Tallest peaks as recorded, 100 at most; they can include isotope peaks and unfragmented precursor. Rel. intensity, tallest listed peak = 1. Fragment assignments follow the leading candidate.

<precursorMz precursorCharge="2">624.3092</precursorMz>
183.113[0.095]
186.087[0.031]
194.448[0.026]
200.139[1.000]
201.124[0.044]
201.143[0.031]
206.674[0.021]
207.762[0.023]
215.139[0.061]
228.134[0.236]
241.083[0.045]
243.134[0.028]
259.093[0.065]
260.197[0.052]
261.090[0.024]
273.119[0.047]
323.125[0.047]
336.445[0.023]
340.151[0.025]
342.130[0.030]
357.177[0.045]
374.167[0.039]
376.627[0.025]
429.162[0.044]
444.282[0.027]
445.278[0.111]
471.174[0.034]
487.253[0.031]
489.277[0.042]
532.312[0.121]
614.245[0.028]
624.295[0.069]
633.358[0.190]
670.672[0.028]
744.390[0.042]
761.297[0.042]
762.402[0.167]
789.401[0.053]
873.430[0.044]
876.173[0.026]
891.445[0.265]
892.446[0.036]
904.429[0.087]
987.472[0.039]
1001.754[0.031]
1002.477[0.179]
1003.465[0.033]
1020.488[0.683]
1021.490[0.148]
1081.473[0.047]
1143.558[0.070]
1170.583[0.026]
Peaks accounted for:
186.087,internal-GQ
200.139,a_2
201.143,a_2 iso1
215.139,internal-IE-CO
228.134,b_2
241.083,internal-EE-H2O
243.134,internal-IE
259.093,internal-EE
260.197,y_2
273.119,internal-SGQ
340.151,b_3-NH3
357.177,b_3
374.167,internal-TSGQ
445.278,y_4
532.312,y_5
633.358,y_6
744.390,y_7-H2O
762.402,y_7
873.430,y_8-H2O
891.445,y_8
892.446,y_8 iso1
1002.477,y_9-H2O
1003.465,y_9-NH3
1020.488,y_9
1021.490,y_9 iso1
Candidates:
1. NIEEETSGQIK	99%
Modifications: none
Monoisotopic mass: 1246.6041 Da
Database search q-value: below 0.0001
Protein match: DNA-directed RNA polymerase subunit beta' (rpoC, Q8KG14)
Taxon: Chlorobaculum tepidum

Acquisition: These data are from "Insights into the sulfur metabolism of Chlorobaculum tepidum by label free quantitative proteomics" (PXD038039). The biological material was derived from Chlorobaculum tepidum TLS. The sample: material: whole cell lysate; time: 20 hours post incubation. The digest was prepared with trypsin. Precursors were fragmented using HCD.